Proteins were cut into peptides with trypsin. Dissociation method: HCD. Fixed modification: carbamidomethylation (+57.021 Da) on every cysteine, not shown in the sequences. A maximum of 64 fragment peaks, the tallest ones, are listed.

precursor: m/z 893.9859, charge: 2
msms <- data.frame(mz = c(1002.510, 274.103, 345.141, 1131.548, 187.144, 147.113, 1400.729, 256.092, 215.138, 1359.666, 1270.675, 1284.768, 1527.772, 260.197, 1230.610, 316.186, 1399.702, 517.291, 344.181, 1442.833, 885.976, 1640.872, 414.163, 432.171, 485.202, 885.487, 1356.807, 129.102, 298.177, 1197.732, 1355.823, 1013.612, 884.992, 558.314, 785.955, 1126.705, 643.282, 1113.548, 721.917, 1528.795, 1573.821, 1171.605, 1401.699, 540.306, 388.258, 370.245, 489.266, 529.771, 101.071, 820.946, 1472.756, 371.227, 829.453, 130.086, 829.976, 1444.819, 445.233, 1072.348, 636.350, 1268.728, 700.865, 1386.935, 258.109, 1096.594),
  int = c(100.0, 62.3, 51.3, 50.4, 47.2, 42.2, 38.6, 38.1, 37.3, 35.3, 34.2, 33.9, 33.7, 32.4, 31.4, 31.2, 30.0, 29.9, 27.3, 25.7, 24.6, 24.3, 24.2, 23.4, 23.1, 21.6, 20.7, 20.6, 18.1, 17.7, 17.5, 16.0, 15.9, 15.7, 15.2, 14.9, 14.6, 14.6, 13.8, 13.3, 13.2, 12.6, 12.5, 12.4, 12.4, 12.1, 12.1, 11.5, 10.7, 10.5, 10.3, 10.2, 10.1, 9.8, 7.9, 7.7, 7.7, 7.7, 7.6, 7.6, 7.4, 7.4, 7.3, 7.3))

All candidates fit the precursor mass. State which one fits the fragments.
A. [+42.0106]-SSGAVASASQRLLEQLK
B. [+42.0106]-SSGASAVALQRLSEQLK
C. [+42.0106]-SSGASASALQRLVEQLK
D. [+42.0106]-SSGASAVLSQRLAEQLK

Which one? C, [+42.0106]-SSGASASALQRLVEQLK.

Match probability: 0.99
Assignments: {"101.071": "Q immonium", "129.102": "y1-H2O", "130.086": "y1-NH3", "147.113": "y1", "256.092": "b3-H2O", "258.109": "internal EQ", "260.197": "y2", "274.103": "b3", "345.141": "b4", "370.245": "y3-H2O", "371.227": "y3-NH3", "388.258": "y3", "414.163": "b5-H2O", "432.171": "b5", "485.202": "b6-H2O", "517.291": "y4", "529.771": "b11 2+", "721.917": "y13 2+", "785.955": "y15 2+", "820.946": "b16 2+", "829.453": "y16 2+", "884.992": "prec-H2O 2+", "885.487": "prec-NH3 2+", "1013.612": "y8", "1126.705": "y9", "1171.605": "b12", "1197.732": "y10", "1270.675": "b13", "1284.768": "y11", "1355.823": "y12", "1399.702": "b14", "1442.833": "y13", "1527.772": "b15", "1640.872": "b16"}